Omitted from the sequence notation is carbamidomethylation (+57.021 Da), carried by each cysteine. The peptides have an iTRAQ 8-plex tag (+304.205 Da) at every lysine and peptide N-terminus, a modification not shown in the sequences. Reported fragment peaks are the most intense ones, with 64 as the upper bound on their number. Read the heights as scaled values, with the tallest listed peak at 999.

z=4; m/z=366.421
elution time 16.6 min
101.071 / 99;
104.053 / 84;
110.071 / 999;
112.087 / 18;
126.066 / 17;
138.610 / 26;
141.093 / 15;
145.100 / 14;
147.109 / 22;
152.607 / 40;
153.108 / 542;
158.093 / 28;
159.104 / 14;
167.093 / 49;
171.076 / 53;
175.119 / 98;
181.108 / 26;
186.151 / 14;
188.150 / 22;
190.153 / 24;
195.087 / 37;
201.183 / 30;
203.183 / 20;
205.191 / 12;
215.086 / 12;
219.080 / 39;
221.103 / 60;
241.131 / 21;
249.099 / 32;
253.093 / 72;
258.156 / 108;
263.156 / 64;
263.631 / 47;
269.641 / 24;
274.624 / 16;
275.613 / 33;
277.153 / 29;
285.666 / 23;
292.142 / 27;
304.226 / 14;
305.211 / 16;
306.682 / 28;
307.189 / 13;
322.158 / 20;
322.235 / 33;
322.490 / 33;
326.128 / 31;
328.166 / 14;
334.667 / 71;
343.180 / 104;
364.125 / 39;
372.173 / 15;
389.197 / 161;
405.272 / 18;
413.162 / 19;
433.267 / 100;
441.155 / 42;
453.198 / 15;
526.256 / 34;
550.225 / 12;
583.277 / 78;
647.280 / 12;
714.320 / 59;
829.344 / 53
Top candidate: QHDMGHMM[+15.9949]R (likely); or QHDMGHM[+15.9949]MR (unlikely)
The peaks do not settle the modification site.
Protein match: Fibronectin (FN1, A0A8C2PDG4)
Location: 534-542
Protein's organism: Capra hircus
Measured neutral mass: 1461.655 Da
Labelled peaks (first sequence):
101.071 / 99 <Imm-Q>;
104.053 / 84 <Imm-M>;
110.071 / 999 <Imm-H>;
112.087 / 18 <Imm-R-NH3>;
126.066 / 17 <unknown>;
138.610 / 26 <unknown>;
141.093 / 15 <unknown>;
145.100 / 14 <unknown>;
147.109 / 22 <unknown>;
152.607 / 40 <unknown>;
153.108 / 542 <unknown>;
158.093 / 28 <y1-NH3>;
159.104 / 14 <unknown>;
167.093 / 49 <GH-CO internal>;
171.076 / 53 <unknown>;
175.119 / 98 <y1>;
181.108 / 26 <unknown>;
186.151 / 14 <unknown>;
188.150 / 22 <unknown>;
190.153 / 24 <unknown>;
195.087 / 37 <GH internal>;
201.183 / 30 <unknown>;
203.183 / 20 <unknown>;
205.191 / 12 <unknown>;
215.086 / 12 <unknown>;
219.080 / 39 <unknown>;
221.103 / 60 <unknown>;
241.131 / 21 <unknown>;
249.099 / 32 <unknown>;
253.093 / 72 <HD internal>;
258.156 / 108 <y2-CH4SO>;
263.156 / 64 <unknown>;
263.631 / 47 <unknown>;
269.641 / 24 <unknown>;
274.624 / 16 <unknown>;
275.613 / 33 <unknown>;
277.153 / 29 <b2-NH3++>;
285.666 / 23 <b2++>;
292.142 / 27 <unknown>;
304.226 / 14 <unknown>;
305.211 / 16 <intact tag>;
306.682 / 28 <unknown>;
307.189 / 13 <unknown>;
322.158 / 20 <y2>;
322.235 / 33 <unknown>;
322.490 / 33 <unknown>;
326.128 / 31 <MGH internal>;
328.166 / 14 <unknown>;
334.667 / 71 <b3-NH3++>;
343.180 / 104 <b3++>;
364.125 / 39 <unknown>;
372.173 / 15 <unknown>;
389.197 / 161 <y3-CH4SO>;
405.272 / 18 <a1>;
413.162 / 19 <unknown>;
433.267 / 100 <b1>;
441.155 / 42 <HDMG internal>;
453.198 / 15 <y3>;
526.256 / 34 <y4-CH4SO>;
550.225 / 12 <unknown>;
583.277 / 78 <y5-CH4SO>;
647.280 / 12 <y5>;
714.320 / 59 <y6-CH4SO>;
829.344 / 53 <y7-CH4SO>

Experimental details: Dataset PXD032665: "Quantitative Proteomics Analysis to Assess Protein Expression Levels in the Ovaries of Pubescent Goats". Origin (species): Capra hircus. Recorded for this sample: strain: Anhui white goat; material: ovary; itraq mix: prepubertal and pubertal ovaries. Peptides were produced with trypsin as the protease. Instrument = Q Exactive HF.